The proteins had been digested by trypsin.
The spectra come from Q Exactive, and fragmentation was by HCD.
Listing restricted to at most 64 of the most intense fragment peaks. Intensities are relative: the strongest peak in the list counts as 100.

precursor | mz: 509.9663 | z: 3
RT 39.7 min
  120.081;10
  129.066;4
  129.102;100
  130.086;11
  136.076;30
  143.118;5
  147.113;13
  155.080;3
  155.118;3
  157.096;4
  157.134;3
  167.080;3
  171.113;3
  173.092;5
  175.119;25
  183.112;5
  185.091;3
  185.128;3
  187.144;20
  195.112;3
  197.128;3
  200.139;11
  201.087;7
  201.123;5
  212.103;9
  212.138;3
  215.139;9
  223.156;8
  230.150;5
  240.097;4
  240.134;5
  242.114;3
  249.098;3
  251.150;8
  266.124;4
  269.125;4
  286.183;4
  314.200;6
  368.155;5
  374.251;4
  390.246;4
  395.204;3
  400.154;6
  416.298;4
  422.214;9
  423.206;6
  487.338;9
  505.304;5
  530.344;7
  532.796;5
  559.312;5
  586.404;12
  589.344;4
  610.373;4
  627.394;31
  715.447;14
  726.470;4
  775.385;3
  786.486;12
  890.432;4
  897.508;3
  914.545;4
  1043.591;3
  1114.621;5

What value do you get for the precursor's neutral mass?
Computed: 1526.877 Da. Method: (m/z − 1.00728) × 3.

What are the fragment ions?
y1-H2O (129.102) | y6 (715.447) | y1 (147.113) | y7 (786.486) | y5 (586.404) | y1-NH3 (130.086) | b2 (200.139) | y4 (487.338) | b2-NH3 (183.112) | y2-NH3 (201.123) | y10 (1114.621) | y8 (914.545) | y3 (374.251) | y9 (1043.591) | y8-NH3 (897.508)

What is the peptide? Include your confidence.
1) AKTLAEQAEVLRAK (very strong)
Likely co-fragmented peptide: HQGVM[+15.9949]VGM[+15.9949]GQKDSYVGDEAQSKR, 5+, precursor 508.64. Ions: y1 (175.119) | b2 (266.124) | y3 (390.246) | b4 (422.214) | y5 (589.344) | y8 (890.432)